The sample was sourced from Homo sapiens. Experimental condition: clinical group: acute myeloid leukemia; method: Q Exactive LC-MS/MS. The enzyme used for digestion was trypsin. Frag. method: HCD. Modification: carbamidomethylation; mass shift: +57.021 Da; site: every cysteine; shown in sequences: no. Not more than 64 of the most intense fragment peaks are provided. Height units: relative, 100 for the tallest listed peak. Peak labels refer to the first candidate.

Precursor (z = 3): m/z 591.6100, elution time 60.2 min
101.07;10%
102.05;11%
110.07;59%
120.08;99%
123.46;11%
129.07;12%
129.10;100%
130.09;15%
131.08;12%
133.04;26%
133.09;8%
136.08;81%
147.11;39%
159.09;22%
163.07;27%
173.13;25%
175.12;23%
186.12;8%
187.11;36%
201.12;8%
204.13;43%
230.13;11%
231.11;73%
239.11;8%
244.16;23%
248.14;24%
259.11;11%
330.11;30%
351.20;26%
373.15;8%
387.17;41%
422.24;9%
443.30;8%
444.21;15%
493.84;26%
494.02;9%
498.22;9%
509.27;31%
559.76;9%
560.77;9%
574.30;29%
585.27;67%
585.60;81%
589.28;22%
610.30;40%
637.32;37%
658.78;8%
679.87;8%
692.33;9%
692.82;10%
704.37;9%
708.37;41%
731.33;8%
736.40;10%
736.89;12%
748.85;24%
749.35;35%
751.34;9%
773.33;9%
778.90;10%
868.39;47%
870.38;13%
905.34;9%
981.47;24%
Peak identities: y(1) 147.11; y(2) 204.13; y(3) 351.20; y(4) 422.24; y(5) 509.27; y(7) 637.32; y(8) 708.37; y(9) 868.39; y(10) 981.47; y(11)++ 559.76; y(12)++ 610.30; y(14)++ 748.85; y(1)-H2O 129.10; y(1)-NH3 130.09; y(2)-H2O 186.12; y(2)-NH3 187.11; b(2)-NH3 259.11; b(3)-NH3 373.15; b(6)-H2O 773.33; b(6)-H2O++ 387.17; a(1) 101.07; a(2) 248.14; prec-H2O+++ 585.27; prec-NH3+++ 585.60; int. AG 129.07; int. TH 239.11; imm. H 110.07; imm. F 120.08; imm. C(cam) 133.04; imm. Y 136.08; y(14)++ M+1 749.35
Rank 1: QFNYTHICAGASAFGK via the M+1 peak
Posterior probability: 60%
Other candidates: Q(deam)FNYTHICAGASAFGK, 30%
Deamidation and a 13C precursor both add about 1 Da.
Precursor neutral mass: 1771.808 Da (M+1 peak)